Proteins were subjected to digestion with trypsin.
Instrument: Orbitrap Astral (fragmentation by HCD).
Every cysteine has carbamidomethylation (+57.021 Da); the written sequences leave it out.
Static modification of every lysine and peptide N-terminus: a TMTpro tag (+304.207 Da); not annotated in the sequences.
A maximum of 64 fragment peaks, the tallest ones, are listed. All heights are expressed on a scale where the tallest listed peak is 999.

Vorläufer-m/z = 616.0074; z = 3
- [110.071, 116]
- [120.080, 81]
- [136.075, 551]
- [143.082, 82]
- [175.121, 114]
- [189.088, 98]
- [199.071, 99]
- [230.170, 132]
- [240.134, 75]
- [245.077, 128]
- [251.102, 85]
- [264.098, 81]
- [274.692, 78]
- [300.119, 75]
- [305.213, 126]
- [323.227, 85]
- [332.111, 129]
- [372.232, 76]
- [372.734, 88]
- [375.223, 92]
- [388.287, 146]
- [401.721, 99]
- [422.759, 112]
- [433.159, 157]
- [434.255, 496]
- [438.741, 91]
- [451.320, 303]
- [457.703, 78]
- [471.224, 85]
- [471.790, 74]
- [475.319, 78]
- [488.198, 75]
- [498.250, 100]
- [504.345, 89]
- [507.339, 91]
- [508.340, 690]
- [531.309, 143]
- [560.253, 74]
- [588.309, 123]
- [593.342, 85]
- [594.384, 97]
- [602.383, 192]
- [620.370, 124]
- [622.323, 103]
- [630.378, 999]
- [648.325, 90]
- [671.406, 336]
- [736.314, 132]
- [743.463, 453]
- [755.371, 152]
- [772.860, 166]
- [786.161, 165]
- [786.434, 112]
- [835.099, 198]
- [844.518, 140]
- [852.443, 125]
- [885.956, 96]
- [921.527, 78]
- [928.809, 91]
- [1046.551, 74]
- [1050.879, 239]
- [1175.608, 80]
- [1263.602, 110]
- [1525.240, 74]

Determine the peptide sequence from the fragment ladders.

The precursor at m/z 616.0074 with charge 3+ has a neutral mass of 1845.000 Da.

y series, C-terminal end first, starting from the mass of water plus a proton (19.018):
y1 451.320: +432.302 = K(+304.21)
y2 508.340: +57.020 = G
y3 671.406: +163.066 = Y
y4 786.434: +115.028 = D
MH+ exceeds the last y ion by 1059.57, corresponding to a gap (residues unknown)

Take a proton (1.007) as the start and read the b series from the N-terminus:
b1 434.255: +433.248 = E with the terminal +304.21
b2 531.309: +97.054 = P
b3 630.378: +99.069 = V
b4 743.463: +113.085 = L/I
b5 844.518: +101.055 = T
b(n) 1175.608: +331.090 = a gap (residues unknown)
The gap from the last b ion to the whole peptide (MH+, less water) is 652.39, which corresponds to a gap (residues unknown)

Between the cleavages of b 844.518 and y 786.434, by the precursor mass: 216.06 = a gap, perhaps D + T, or E + S

Combined: EPVLT[gap 216.06]DYGK. These steps give only the mass of each gap. Mass does not tell L from I, so L stands for either.

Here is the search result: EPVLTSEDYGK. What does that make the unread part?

The gap of 216.06 is SE, calculated 216.075.
Whole peptide: calculated 1845.002 Da, measured 1845.000.

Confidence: 99%
Annotation: 136.08: imm(Y) | 189.09: int TS | 245.08: int ED | 305.21: cleaved tag | 332.11: int SED | 433.16: int TSED | 434.26: b_1 | 451.32: y_1 | 508.34: y_2 | 531.31: b_2 | 602.38: a_3 | 630.38: b_3 | 671.41: y_3 | 743.46: b_4 | 786.43: y_4 | 844.52: b_5 | 1175.61: b_8